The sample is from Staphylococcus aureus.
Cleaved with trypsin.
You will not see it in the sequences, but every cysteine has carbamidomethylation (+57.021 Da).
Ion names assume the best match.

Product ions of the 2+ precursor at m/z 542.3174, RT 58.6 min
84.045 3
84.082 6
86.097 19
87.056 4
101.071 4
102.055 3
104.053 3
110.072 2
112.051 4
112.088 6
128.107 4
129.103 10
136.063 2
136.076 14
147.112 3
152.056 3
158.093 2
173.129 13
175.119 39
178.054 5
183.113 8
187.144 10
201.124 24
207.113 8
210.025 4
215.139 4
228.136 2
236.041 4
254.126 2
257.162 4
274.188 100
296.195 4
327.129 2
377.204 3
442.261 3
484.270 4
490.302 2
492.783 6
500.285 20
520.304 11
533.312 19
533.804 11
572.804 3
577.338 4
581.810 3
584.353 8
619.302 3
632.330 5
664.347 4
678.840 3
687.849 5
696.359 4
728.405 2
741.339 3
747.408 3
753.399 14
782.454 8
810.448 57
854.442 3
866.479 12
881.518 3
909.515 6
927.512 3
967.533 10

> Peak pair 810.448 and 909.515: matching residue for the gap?
The difference is 99.067, which corresponds to valine (V), residue mass 99.068.

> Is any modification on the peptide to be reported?
No, there is none to report.

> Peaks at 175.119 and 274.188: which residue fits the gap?
The observed gap, 99.069, agrees with the residue mass of valine (V), 99.068.

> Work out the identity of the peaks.
175.119,y1
274.188,y2
500.285,y4
442.261,y7++
492.783,y8++
201.124,b2
584.353,b5
810.448,b7
909.515,b8
158.093,y1-NH3
257.162,y2-NH3
753.399,y6-NH3
377.204,y6-NH3++
866.479,y7-NH3
967.533,y8-NH3
484.270,y8-NH3++
183.113,b2-H2O
296.195,b3-H2O
173.129,a2
782.454,a7
881.518,a8
533.312,prec-H2O++
533.804,prec-NH3++
187.144,internal TI-CO
215.139,internal TI
228.136,internal IN
84.045,imm. E-H2O
86.097,imm. L/I
87.056,imm. N
102.055,imm. E
112.088,imm. R-NH3

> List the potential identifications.
VTINRPEVR (near certain, 99%)

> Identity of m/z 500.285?
m/z 500.285 represents y4, namely the last 4 residues (PEVR), charge 1+.

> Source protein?
1,4-dihydroxy-2-naphthoyl-CoA synthase (menB, Q99V48), residues 26 to 34.

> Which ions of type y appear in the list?
y1, y2, y4, y7 and y8.